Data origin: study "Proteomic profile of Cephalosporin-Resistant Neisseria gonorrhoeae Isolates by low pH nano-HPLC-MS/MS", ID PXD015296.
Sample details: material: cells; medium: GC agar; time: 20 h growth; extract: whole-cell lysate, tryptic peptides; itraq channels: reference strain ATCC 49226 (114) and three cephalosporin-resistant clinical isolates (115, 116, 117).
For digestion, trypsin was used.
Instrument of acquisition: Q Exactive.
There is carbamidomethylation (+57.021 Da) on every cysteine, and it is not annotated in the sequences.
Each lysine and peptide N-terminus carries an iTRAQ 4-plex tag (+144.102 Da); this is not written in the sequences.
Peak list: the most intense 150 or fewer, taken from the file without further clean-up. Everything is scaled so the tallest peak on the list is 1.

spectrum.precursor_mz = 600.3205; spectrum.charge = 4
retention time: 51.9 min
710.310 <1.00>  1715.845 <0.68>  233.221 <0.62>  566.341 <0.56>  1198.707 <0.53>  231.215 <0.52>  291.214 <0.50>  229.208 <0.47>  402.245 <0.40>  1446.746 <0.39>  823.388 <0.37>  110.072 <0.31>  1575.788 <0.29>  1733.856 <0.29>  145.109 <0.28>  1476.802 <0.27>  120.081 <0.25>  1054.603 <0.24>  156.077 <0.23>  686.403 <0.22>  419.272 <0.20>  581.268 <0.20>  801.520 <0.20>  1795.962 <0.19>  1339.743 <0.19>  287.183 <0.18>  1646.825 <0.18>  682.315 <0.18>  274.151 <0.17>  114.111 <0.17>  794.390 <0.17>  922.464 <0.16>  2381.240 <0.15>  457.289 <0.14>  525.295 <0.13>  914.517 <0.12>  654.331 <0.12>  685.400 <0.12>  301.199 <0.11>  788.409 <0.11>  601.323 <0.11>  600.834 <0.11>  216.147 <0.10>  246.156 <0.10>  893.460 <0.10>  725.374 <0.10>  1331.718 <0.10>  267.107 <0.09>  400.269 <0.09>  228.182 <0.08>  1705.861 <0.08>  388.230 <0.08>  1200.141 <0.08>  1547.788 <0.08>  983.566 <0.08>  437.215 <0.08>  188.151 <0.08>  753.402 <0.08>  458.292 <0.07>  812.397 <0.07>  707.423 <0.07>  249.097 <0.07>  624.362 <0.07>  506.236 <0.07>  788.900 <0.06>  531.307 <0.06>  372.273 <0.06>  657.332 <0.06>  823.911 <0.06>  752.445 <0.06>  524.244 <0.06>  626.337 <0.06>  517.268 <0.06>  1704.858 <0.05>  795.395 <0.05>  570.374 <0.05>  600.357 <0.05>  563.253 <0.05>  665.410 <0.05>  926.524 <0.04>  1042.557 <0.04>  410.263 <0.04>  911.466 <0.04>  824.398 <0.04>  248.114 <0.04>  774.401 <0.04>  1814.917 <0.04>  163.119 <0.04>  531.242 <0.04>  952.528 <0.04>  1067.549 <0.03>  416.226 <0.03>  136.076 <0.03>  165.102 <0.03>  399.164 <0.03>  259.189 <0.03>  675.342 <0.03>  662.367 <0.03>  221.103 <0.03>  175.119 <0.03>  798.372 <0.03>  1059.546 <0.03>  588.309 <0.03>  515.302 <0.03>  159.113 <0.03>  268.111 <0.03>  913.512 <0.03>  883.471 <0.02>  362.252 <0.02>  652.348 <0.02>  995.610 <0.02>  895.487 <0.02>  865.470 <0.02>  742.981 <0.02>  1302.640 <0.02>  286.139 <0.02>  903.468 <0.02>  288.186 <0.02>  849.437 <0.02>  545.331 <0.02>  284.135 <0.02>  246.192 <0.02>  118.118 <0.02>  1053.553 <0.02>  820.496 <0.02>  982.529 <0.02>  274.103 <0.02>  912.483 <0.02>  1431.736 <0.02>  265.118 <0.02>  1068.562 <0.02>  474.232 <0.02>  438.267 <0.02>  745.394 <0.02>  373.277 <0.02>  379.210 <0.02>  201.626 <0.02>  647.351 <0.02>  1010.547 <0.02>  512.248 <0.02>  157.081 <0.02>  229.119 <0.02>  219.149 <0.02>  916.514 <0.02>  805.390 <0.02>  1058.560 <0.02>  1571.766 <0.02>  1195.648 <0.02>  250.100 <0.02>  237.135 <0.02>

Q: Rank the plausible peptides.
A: EYSGEIVHKDEASVFQK, near certain, 99%

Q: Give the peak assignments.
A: {"110.072": "imm(H)", "114.111": "tag reporter", "120.081": "imm(F)", "136.076": "imm(Y)", "145.109": "intact tag", "201.626": "y(2)-NH3(2+)", "237.135": "int VH", "246.156": "a(1)", "274.103": "int SGE", "274.151": "b(1)", "291.214": "y(1)", "388.230": "int KD", "402.245": "y(2)-NH3", "410.263": "int HK", "419.272": "y(2)", "437.215": "b(2)", "506.236": "b(3)-H2O", "524.244": "b(3)", "563.253": "b(4)-H2O", "566.341": "y(3)", "581.268": "b(4)", "588.309": "int KDEA", "654.331": "int HKDE", "665.410": "y(4)", "682.315": "a(5)", "710.310": "b(5)", "752.445": "y(5)", "795.395": "a(6)", "805.390": "b(6)-H2O", "823.388": "b(6)", "823.911": "b(12)(2+)", "824.398": "b(6)+i", "922.464": "b(7)", "952.528": "y(7)", "1067.549": "y(8)", "1331.718": "b(9)", "1339.743": "y(9)", "1446.746": "b(10)", "1476.802": "y(10)", "1547.788": "a(11)", "1575.788": "b(11)", "1646.825": "b(12)", "1705.861": "a(13)", "1715.845": "b(13)-H2O", "1733.856": "b(13)", "1814.917": "b(14)-H2O"}

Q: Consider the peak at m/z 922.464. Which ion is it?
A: m/z 922.464 corresponds to b(7), i.e. the first 7 residues (EYSGEIV), charge 1+.

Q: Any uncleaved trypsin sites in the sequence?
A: 1 missed, following K9.

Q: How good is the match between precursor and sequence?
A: With a calculated m/z of 600.3208, the error comes to -0.5 ppm.

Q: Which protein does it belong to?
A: Zeta_2 toxin (D5K9G5), residues 330 to 346; number of other genes with the same peptide: 2.